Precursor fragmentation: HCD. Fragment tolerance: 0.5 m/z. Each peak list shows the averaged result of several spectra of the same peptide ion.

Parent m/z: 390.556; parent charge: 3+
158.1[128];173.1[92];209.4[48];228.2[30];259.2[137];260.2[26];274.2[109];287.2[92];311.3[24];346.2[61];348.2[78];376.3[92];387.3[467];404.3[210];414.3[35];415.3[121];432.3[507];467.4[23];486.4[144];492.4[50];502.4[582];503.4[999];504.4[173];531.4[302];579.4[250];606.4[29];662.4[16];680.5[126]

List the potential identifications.
RFQVHDLVR [99%]

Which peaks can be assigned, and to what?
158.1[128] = y1-NH3+;173.1[92] = none;209.4[48] = none;228.2[30] = none;259.2[137] = none;260.2[26] = none;274.2[109] = y2+;287.2[92] = b2-NH3+;311.3[24] = y5-H2O++;346.2[61] = none;348.2[78] = none;376.3[92] = none;387.3[467] = y3+;404.3[210] = a3+;414.3[35] = b3-H2O+;415.3[121] = b3-NH3+;432.3[507] = b3+;467.4[23] = none;486.4[144] = none;492.4[50] = none;502.4[582] = y4+;503.4[999] = none;504.4[173] = none;531.4[302] = b4+;579.4[250] = none;606.4[29] = none;662.4[16] = none;680.5[126] = none

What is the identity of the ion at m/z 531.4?
Ion: b4+. m/z: 531.4. Corresponds to the first 4 residues (RFQV), charge 1+.

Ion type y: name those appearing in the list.
y2, y3 and y4.

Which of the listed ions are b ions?
b3 and b4.